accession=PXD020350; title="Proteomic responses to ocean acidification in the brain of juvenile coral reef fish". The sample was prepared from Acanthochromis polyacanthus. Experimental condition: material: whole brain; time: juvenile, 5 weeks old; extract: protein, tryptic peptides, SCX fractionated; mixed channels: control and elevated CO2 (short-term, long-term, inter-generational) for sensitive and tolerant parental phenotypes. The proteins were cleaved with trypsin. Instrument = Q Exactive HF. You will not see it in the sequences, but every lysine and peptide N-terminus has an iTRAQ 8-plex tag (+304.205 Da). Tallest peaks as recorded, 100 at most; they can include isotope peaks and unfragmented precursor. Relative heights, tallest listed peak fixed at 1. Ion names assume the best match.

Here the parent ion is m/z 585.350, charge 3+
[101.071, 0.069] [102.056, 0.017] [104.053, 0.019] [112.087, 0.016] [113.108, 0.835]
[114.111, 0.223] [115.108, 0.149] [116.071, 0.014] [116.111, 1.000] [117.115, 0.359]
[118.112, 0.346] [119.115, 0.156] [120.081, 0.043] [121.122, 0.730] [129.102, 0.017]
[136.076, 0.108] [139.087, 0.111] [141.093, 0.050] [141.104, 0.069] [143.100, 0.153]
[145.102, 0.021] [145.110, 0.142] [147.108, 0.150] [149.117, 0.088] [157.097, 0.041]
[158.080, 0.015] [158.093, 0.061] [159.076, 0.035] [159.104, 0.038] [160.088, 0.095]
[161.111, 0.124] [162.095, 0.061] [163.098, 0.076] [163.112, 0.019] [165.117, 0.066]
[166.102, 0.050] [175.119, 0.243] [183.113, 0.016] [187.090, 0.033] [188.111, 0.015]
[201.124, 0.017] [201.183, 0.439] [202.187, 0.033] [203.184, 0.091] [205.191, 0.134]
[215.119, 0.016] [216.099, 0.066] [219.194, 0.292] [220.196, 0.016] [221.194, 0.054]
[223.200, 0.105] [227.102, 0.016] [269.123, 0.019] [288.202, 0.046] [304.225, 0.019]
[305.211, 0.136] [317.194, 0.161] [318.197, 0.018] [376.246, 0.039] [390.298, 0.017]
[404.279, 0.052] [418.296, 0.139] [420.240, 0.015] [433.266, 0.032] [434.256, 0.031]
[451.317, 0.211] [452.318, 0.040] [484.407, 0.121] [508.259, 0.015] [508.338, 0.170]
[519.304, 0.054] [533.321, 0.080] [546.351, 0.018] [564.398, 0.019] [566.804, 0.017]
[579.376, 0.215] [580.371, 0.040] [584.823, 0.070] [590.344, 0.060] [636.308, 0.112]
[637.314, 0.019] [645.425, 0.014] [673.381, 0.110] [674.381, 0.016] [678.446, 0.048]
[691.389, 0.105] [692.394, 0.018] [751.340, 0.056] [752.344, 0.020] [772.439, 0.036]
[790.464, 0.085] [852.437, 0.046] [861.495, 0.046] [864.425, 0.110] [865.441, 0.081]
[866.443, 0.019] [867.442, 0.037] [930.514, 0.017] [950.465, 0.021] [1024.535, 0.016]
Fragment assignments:
y1 451.317
y2 508.338
y3 579.376
y4 678.446
b1 404.279
b2 519.304
b3 590.344
b4 691.389
b5 790.464
b6 861.495
b4-H2O 673.381
b5-H2O 772.439
b7-H2O 930.514
Imm-Q 101.071
tag ion 305.211
reporter 113.108
reporter 114.111
reporter 115.108
reporter 116.111
reporter 117.115
reporter 118.112
reporter 119.115
reporter 121.122
y1 M+1 452.318
b4-H2O M+1 674.381
b4 M+1 692.394
Possible identities: {"VDATVASQVAGK": "90%"}
Modified residues: only the fixed ones
Elemental formula: C62[13C]14H132N20[15N]2O24
Theoretical neutral mass: 1753.0195 Da
Backbone bonds with an ion: 10 of 11
Protein's organism: Acanthochromis polyacanthus